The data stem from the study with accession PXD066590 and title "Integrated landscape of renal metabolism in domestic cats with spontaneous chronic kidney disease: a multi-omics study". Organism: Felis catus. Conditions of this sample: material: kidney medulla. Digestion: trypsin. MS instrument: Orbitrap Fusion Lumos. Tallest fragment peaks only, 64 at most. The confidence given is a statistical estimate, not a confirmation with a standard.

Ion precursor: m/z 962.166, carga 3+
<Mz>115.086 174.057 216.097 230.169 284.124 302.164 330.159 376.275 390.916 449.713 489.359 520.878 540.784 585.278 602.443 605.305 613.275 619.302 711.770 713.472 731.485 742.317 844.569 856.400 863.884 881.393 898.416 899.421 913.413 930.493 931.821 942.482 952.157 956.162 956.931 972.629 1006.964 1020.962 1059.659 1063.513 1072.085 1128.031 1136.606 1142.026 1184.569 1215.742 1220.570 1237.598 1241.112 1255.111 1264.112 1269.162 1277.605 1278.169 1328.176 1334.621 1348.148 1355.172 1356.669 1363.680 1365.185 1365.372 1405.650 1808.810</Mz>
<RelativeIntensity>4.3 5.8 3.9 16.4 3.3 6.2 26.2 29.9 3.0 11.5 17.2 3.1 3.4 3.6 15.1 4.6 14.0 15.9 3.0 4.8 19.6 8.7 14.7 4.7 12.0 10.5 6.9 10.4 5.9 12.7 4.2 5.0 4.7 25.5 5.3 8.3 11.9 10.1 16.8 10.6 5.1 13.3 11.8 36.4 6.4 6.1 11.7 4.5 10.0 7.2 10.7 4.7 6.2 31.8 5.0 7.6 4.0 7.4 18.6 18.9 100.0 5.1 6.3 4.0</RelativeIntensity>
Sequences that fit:
1. [Acetyl]-MRPGEERPLEGGAC[Carbamidomethyl]SGVSQLELLK[TMT6plex]	high
PTMs: acetylation on the N-terminus, carbamidomethylation on C14 and a TMT 6/10/11-plex tag on K24
Theoretical neutral mass: 2883.4786 Da
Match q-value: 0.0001
Source protein: Xaa-Arg dipeptidase (PM20D2, A0ABI7XM68)
Location: 1-24
Measured neutral mass: 2883.476 Da
Order not shown by the fragments: P3-E5, P8-E10, G11-S15
Marked peaks: b1 at 174.057; int(SQ) at 216.097; tag ion at 230.169; int(PGE) at 284.124; a2 at 302.164; b2 at 330.159; y1 at 376.275; b7++ at 449.713; y2 at 489.359; a5 at 585.278; y3 at 602.443; b5 at 613.275; b10++ at 619.302; y4-H2O at 713.472; y4 at 731.485; b6 at 742.317; y5 at 844.569; b16++ at 863.884; b7-NH3 at 881.393; b7 at 898.416; b17++ at 913.413; prec-H2O+++ at 956.162; b18++ at 956.931; y6 at 972.629; b19++ at 1020.962; y7 at 1059.659; y18++ at 1072.085; y19++ at 1136.606; b21++ at 1142.026; y9 at 1215.742; b10-NH3 at 1220.570; b10 at 1237.598; b23++ at 1255.111; y22-H2O++ at 1269.162; y22++ at 1278.169; b12-NH3 at 1334.621; b13-NH3 at 1405.650; b17-NH3 at 1808.810